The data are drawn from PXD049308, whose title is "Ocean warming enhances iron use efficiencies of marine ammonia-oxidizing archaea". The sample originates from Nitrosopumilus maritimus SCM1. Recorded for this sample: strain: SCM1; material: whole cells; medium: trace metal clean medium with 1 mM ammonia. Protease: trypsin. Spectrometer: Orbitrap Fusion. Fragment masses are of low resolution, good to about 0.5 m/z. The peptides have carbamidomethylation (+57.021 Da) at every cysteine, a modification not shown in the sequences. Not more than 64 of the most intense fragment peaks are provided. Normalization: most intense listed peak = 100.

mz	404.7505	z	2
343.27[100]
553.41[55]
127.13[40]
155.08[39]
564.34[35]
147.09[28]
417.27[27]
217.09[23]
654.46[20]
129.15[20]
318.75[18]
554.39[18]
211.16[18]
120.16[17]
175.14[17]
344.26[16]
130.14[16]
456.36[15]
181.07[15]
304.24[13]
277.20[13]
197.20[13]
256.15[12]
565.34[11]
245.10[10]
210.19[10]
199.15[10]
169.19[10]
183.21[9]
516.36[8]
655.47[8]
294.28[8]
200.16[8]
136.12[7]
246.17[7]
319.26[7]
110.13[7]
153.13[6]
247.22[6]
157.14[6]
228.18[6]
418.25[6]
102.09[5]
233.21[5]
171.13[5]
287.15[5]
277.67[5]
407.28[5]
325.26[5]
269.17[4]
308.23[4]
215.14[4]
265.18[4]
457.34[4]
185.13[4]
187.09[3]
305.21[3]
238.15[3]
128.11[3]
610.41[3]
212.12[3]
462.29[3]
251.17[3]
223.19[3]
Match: GPTPLPVK [confident, 99%]
Theoretical neutral mass: 807.4854 Da
Mass error: +1.2 ppm
Peak identities:
y1 +K	147.09
y2 +V	246.17
y3 +P	343.27
y4 +L	456.36
y5 +P	553.41
y5^2	277.20
y6 +T	654.46
b2 +GP	155.08
b3 +T	256.15
y1-H2O	129.15
b3-H2O	238.15
a2	127.13
y4 isotope	457.34
y5 isotope	554.39
y6 isotope	655.47